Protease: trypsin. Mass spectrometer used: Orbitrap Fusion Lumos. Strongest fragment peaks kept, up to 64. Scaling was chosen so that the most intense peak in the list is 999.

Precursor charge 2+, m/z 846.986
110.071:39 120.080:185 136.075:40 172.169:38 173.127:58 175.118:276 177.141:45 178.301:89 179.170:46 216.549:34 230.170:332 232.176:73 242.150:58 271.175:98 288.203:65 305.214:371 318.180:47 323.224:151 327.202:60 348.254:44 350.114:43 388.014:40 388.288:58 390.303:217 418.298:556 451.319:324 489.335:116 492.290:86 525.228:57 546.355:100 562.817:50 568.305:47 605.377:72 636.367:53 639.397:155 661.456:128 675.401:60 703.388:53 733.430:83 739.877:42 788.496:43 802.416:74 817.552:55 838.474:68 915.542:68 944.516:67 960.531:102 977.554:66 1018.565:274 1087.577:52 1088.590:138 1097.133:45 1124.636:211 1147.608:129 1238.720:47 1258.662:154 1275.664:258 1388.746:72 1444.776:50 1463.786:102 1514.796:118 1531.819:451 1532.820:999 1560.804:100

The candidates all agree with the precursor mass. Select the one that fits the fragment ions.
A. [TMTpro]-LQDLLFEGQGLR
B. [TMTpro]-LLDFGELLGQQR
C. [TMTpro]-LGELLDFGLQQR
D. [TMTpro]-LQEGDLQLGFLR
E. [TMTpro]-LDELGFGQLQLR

Which one? D, [TMTpro]-LQEGDLQLGFLR.

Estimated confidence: 99%
Fragment ions:
mz,ion
120.080,F immonium
175.118,y1
271.175,y2-NH3
288.203,y2
305.214,intact tag
318.180,int(LGF)
390.303,a1
418.298,b1
492.290,y4
546.355,b2
605.377,y5
675.401,b3
733.430,y6
838.474,parent-NH3++
944.516,y8-NH3
960.531,b6
1018.565,y9
1088.590,b7
1147.608,y10
1275.664,y11
1388.746,b10-NH3